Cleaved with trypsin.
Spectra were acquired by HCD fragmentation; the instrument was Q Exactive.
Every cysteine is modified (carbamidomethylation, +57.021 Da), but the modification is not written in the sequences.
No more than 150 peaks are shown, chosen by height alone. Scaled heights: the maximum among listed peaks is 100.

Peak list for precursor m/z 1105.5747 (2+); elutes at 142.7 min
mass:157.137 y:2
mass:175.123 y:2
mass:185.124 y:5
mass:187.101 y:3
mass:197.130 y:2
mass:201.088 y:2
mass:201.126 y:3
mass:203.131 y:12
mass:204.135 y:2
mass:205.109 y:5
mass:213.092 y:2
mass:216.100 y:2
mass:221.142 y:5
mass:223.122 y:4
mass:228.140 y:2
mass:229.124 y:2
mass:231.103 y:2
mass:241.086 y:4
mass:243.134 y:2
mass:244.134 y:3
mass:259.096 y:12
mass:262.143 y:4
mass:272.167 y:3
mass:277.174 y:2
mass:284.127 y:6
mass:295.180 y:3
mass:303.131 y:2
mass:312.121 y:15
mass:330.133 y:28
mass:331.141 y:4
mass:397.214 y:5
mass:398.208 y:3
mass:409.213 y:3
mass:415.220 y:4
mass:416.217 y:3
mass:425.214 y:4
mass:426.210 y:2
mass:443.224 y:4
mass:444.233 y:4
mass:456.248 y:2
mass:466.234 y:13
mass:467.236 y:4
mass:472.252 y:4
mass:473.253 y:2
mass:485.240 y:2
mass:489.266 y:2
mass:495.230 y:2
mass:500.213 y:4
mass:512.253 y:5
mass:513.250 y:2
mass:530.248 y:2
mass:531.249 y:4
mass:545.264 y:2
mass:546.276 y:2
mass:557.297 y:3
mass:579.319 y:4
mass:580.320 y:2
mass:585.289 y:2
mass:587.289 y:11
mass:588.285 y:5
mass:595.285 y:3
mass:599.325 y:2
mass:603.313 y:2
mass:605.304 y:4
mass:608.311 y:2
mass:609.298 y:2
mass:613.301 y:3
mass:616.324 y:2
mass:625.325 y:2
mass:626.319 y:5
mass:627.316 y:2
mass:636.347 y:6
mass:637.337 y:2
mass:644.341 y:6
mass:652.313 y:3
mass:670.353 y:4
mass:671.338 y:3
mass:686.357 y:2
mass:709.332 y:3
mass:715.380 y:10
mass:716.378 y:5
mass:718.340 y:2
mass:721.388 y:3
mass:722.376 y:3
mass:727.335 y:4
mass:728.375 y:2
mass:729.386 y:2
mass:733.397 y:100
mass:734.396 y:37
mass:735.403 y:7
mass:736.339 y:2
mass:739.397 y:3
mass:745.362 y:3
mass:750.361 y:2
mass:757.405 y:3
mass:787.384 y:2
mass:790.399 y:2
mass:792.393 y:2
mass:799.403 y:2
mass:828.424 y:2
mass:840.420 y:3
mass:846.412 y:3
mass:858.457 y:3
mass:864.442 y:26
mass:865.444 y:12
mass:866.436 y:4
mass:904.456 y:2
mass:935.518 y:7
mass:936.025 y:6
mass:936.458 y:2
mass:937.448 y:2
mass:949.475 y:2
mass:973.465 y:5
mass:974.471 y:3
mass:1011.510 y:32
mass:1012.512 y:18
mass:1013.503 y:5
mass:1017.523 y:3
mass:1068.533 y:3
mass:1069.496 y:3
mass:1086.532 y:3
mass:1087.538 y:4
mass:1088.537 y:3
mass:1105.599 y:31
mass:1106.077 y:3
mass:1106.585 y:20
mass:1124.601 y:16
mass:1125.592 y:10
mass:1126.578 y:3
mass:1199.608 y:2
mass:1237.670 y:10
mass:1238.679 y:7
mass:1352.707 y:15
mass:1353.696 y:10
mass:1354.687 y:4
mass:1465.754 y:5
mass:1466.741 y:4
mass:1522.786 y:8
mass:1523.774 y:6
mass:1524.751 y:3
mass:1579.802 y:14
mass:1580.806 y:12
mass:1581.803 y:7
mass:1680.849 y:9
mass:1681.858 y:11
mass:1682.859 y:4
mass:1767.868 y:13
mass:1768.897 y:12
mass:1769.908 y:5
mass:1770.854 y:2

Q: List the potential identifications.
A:
  EEALSTGGLDLIFMPGLGFDK (0.99)

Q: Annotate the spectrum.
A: 201.09 is int(EA) | 201.13 is int(LS) | 216.10 is int(TGG) | 231.10 is a2 | 241.09 is b2-H2O | 244.13 is y2-H2O | 259.10 is b2 | 262.14 is y2 | 303.13 is int(STGG) | 312.12 is b3-H2O | 330.13 is b3 | 409.21 is y3 | 415.22 is a4 | 425.21 is b4-H2O | 443.22 is b4 | 466.23 is y4 | 467.24 is y4 M+1 | 530.25 is b5 | 579.32 is y5 | 580.32 is y5 M+1 | 587.29 is int(PGLGFD) | 636.35 is y6 | 715.38 is y7-H2O | 716.38 is y7-H2O M+1 | 727.34 is b8-H2O | 733.40 is y7 | 734.40 is y7 M+1 | 735.40 is y7 M+2 | 840.42 is b9-H2O | 846.41 is y8-H2O | 864.44 is y8 | 865.44 is y8 M+1 | 973.47 is b10 | 974.47 is b10 M+1 | 1011.51 is y9 | 1012.51 is y9 M+1 | 1068.53 is b11-H2O | 1086.53 is b11 | 1087.54 is b11 M+1 | 1088.54 is b11 M+2 | 1124.60 is y10 | 1199.61 is b12 | 1237.67 is y11 | 1238.68 is y11 M+1 | 1352.71 is y12 | 1465.75 is y13 | 1522.79 is y14 | 1579.80 is y15 | 1580.81 is y15 M+1 | 1581.80 is y15 M+2 | 1680.85 is y16 | 1681.86 is y16 M+1 | 1682.86 is y16 M+2 | 1767.87 is y17

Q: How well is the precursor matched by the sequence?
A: Using the theoretical m/z of 1105.5561, one obtains an error of +16.8 ppm.